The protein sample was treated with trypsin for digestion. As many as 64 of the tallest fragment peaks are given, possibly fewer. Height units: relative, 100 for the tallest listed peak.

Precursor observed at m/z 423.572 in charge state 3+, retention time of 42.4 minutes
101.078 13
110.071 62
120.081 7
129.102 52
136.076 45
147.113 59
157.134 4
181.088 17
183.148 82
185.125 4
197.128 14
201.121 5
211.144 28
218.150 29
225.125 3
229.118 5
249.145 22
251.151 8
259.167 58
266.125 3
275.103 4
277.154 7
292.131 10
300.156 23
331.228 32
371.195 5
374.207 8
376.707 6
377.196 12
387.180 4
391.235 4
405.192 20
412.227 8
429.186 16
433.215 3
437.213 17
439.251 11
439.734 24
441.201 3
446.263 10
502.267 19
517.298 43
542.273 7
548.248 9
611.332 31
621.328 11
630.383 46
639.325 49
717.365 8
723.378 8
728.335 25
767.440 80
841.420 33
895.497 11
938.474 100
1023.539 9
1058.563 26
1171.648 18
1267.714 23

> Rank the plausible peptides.
PLYQHLADLAK [99%]

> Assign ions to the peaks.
[(110.07, "H immonium"), (129.10, "y_1-H2O"), (136.08, "Y immonium"), (147.11, "y_1"), (183.15, "a_2"), (201.12, "y_2-NH3"), (211.14, "b_2"), (218.15, "y_2"), (229.12, "int(DL)"), (251.15, "int(HL)"), (266.13, "int(QH)"), (277.15, "int(LY)"), (292.13, "int(YQ)"), (300.16, "int(LAD)"), (371.20, "int(ADLA)"), (374.21, "b_3"), (376.71, "b_6(2+)"), (412.23, "b_7(2+)"), (429.19, "int(YQH)"), (437.21, "int(HLAD)"), (439.25, "y_8-H2O(2+)"), (446.26, "y_4"), (502.27, "b_4"), (517.30, "y_5"), (542.27, "int(LYQH)"), (611.33, "a_5"), (630.38, "y_6"), (639.33, "b_5"), (767.44, "y_7"), (895.50, "y_8"), (938.47, "b_8"), (1058.56, "y_9"), (1171.65, "y_10")]

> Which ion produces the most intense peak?
The peak at m/z 938.474 comes from b_8, that is, the first 8 residues (PLYQHLAD), charge 1+.

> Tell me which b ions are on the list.
b2, b3, b4, b5, b6, b7 and b8.

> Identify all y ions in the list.
y1, y2, y4, y5, y6, y7, y8, y9 and y10.